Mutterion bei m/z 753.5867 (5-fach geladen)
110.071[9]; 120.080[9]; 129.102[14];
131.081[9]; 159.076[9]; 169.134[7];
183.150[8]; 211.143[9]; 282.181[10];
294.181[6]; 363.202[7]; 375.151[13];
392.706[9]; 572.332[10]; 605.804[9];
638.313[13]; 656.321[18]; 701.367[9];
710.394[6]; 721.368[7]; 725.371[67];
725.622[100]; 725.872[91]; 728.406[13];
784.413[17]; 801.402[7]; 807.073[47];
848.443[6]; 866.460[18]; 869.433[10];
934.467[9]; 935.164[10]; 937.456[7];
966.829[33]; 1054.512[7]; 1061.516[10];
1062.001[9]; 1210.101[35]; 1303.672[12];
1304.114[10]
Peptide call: SADTPLAPLPPVSVPTVADQVWRMWQHPDFHIR (0.90)
Chemical formula: C173H259N47O46S
Share of listed intensity explained: 41%
Bond coverage: 9 of 32
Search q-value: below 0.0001
Source protein: TonB C-terminal domain-containing protein (Amuc_0285, B2UMS1)
Organism: Akkermansia muciniphila
Measured neutral mass: 3762.897 Da
Peak identities: y4 (572.332); y6 (784.413); y6²⁺ (392.706); y16²⁺ (1061.516); y19²⁺ (1210.101); y19³⁺ (807.073); y23³⁺ (934.467); y24³⁺ (966.829); b2 (159.076); b4 (375.151); b7 (656.321); b9 (866.460); b7-H2O (638.313); b9-H2O (848.443); a2 (131.081); internal PLA (282.181); internal PPV (294.181); imm. H (110.071); imm. F (120.080)

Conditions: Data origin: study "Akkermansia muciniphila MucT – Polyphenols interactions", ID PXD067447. The biological source of the sample is Akkermansia muciniphila ATCC BAA-835. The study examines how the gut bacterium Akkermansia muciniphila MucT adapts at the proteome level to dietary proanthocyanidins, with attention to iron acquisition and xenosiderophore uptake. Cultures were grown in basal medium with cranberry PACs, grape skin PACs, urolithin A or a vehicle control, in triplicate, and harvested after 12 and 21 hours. Recorded for this sample: strain: MucT (ATCC BAA-835); material: cells; medium: basal medium; treatment: vehicle control; time: 21 h. Protease used: trypsin. Instrument: Orbitrap Exploris 480 (fragmentation by HCD).